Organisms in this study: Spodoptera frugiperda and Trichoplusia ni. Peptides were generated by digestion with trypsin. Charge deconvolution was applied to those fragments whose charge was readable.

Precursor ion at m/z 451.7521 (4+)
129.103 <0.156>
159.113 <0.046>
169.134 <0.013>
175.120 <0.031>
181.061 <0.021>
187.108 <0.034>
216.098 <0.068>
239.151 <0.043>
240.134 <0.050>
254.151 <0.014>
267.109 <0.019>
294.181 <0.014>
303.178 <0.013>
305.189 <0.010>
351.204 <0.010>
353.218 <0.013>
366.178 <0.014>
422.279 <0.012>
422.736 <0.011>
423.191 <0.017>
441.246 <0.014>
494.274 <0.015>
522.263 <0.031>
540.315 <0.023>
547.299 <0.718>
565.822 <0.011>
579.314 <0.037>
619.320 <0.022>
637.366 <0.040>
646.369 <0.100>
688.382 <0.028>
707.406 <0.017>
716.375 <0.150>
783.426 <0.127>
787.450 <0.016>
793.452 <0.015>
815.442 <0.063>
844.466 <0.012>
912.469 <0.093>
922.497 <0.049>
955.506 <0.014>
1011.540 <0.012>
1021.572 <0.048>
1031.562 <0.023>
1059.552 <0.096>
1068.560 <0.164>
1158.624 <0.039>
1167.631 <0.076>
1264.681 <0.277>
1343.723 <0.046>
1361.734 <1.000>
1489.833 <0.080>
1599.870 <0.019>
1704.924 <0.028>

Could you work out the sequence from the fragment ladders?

The precursor has m/z 451.7521 and charge 4+, which gives a neutral mass of 1802.979 Da.

With water plus a proton (19.018) as the starting point, the y ladder from the C-terminus reads:
y1 175.120: +156.102 = R
y2 303.178: +128.058 = Q
y4 547.299: +244.121 = tentatively F + P, or L/I + M, order unknown
y5 646.369: +99.070 = V
y6 783.426: +137.057 = H
y7 912.469: +129.043 = E
y8 1011.540: +99.071 = V
y9 1068.560: +57.020 = G
y10 1167.631: +99.071 = V
y11 1264.681: +97.050 = P
y12 1361.734: +97.053 = P
y13 1489.833: +128.099 = K
y15 1704.924: +215.091 = tentatively N + T, or Q + S, order unknown
From the last y ion to the intact peptide (MH+): 99.06 = V

b ladder, starting at 1.007 for a proton, read from the N-terminus:
b2 187.108: +186.101 = tentatively S + V, order unknown
b ion 540.315: +353.207 = a gap, left open
b ion 637.366: +97.051 = P
b ion 793.452: +156.086 = tentatively R, or G + V, order unknown
b ion 1021.572: +228.120 = tentatively D + L/I, or E + V, order unknown
b ion 1158.624: +137.052 = H

Given the precursor mass, the b ion at 187.108 and the y ion at 1704.924 break bonds that are 87.04 apart: S
Given the precursor mass, the b ion at 187.108 and the y ion at 1489.833 break bonds that are 128.05 apart: Q

These steps get as far as VSQKPPVGVEHV<gap 244.121>QR, leaving the gaps open.

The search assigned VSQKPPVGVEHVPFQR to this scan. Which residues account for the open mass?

PF weighs 244.121, for the gap of 244.121.
Its calculated mass is 1802.979 Da, and the precursor gives 1802.979.

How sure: very high
Annotation:
mz,ion
175.120,y1 +R
303.178,y2 +Q
547.299,y4 +PF
646.369,y5 +V
783.426,y6 +H
912.469,y7 +E
1011.540,y8 +V
1068.560,y9 +G
1167.631,y10 +V
1264.681,y11 +P
1361.734,y12 +P
1489.833,y13 +K
1704.924,y15 +SQ
187.108,b2 +VS
540.315,b5 +QKP
637.366,b6 +P
793.452,b8 +VG
1021.572,b10 +VE
1158.624,b11 +H
815.442,b15²⁺
1343.723,y12-H2O
1599.870,y14-H2O
159.113,a2
216.098,internal SQ
254.151,internal PVG
267.109,internal EH
294.181,internal PPV
351.204,internal PPVG
353.218,internal PVGV
366.178,internal VEH
422.279,internal KPPV
441.246,internal SQKP
579.314,internal PPVGVE
619.320,internal PVGVEH